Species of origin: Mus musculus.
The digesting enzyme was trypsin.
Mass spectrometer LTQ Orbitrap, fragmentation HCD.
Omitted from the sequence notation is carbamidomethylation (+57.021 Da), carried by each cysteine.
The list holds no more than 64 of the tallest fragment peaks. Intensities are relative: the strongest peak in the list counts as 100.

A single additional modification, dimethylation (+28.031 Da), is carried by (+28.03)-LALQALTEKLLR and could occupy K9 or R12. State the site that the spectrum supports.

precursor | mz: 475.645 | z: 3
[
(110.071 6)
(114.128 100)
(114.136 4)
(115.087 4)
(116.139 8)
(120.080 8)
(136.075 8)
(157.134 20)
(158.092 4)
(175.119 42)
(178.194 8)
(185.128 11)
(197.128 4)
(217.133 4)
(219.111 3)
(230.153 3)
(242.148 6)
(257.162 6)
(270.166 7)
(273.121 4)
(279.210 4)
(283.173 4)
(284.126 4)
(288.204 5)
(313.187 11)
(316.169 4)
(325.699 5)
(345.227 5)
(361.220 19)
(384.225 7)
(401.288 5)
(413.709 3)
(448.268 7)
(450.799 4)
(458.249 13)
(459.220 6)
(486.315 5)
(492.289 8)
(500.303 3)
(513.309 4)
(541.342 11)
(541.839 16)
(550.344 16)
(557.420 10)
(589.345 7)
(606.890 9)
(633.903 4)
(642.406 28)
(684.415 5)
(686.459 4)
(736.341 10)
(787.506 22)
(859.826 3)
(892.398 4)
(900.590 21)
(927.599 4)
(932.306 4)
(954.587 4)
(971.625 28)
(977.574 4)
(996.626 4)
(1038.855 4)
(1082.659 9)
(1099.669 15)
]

Ion(s) y_1 at 175.119, y_2 at 288.204 and y_3 at 401.288: match for K9, no match for R12. The site turns out to be K9: (+28.03)-LALQALTEK(+28.03)LLR.

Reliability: 90%
Assigned peaks: a_1 (114.128) | y_1 (175.119) | y_8 (971.625) | y_11²⁺ (642.406) | y_6 (787.506) | y_7 (900.590) | AL-CO internal (157.134) | y_9-NH3²⁺ (541.839) | y_9²⁺ (550.344) | ALQ internal (313.187) | AL internal (185.128) | y_9-H2O²⁺ (541.342) | y_4 (557.420) | y_10²⁺ (606.890) | y_9-NH3 (1082.659) | ALQA internal (384.225) | LQ internal (242.148) | y_2 (288.204) | y_8²⁺ (486.315) | y_3 (401.288) | y_1-NH3 (158.092) | y_5 (686.459) | y_7²⁺ (450.799) | y_4²⁺ (279.210)